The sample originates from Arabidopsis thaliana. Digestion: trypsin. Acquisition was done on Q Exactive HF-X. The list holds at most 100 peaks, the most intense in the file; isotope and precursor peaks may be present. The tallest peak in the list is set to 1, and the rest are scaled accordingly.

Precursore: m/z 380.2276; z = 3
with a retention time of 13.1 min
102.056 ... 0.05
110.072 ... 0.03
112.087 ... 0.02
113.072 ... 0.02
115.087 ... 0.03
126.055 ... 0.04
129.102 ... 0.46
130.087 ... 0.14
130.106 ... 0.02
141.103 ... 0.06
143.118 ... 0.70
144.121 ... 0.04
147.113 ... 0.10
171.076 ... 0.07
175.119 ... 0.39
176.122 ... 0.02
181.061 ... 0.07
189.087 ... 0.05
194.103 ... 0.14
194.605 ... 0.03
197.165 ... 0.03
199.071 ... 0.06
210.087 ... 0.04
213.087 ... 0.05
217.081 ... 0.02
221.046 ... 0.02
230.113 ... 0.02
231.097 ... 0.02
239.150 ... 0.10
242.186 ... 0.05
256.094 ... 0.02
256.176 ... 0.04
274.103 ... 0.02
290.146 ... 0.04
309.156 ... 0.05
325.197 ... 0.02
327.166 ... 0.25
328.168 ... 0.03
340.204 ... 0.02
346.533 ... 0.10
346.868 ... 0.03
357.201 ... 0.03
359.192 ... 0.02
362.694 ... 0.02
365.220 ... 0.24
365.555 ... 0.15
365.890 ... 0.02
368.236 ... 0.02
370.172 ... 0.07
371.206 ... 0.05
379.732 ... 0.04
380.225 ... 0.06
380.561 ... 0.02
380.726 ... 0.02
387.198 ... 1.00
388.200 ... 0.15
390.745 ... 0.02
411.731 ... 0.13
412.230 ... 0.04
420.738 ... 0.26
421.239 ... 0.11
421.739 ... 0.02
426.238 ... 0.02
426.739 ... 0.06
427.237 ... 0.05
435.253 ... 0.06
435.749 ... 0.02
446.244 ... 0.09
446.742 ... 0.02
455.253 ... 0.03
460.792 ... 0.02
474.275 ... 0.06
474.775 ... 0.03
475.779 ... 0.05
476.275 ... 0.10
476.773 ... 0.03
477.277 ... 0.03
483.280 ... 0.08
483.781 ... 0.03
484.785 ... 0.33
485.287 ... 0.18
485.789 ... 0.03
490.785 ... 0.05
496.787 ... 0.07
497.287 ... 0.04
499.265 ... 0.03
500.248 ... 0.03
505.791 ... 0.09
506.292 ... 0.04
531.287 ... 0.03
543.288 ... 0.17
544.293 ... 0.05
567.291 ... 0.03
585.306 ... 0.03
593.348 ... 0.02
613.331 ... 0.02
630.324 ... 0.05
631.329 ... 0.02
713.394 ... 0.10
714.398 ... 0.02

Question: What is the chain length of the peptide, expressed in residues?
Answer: The peptide has 9 residues.

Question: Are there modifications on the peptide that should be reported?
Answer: Yes. To be listed: carbamidomethylation on the N-terminus.

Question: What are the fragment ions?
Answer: 147.113 is y1 | 359.192 is y3 | 713.394 is y6 | 357.201 is y6²⁺ | 435.253 is y7²⁺ | 484.785 is y8²⁺ | 390.745 is b6²⁺ | 496.787 is b8²⁺ | 129.102 is y1-H2O | 130.087 is y1-NH3 | 426.739 is y7-NH3²⁺ | 475.779 is y8-H2O²⁺ | 476.275 is y8-NH3²⁺ | 143.118 is a1 | 242.186 is a2 | 380.225 is prec³⁺ | 567.291 is internal PTRPD | 112.087 is immonium R-NH3 | 130.106 is y1-H2O+i | 144.121 is a1+i | 380.561 is prec³⁺+i | 427.237 is y7-NH3²⁺+i | 476.773 is y8-NH3²⁺+i | 477.277 is y8-NH3²⁺+2i | 485.287 is y8²⁺+i | 485.789 is y8²⁺+2i | 497.287 is b8²⁺+i | 714.398 is y6+i

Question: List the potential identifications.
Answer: [+57.0215]-LVRPTRPDK (confidence 0.85)

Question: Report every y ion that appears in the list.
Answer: y1, y3, y6, y7 and y8.

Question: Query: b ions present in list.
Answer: b6 and b8.

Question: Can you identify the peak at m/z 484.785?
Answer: The peak at m/z 484.785 belongs to y8²⁺, i.e. the last 8 residues (VRPTRPDK), charge 2+.

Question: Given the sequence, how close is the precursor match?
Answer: The error is -0.8 ppm relative to the theoretical m/z of 380.2279.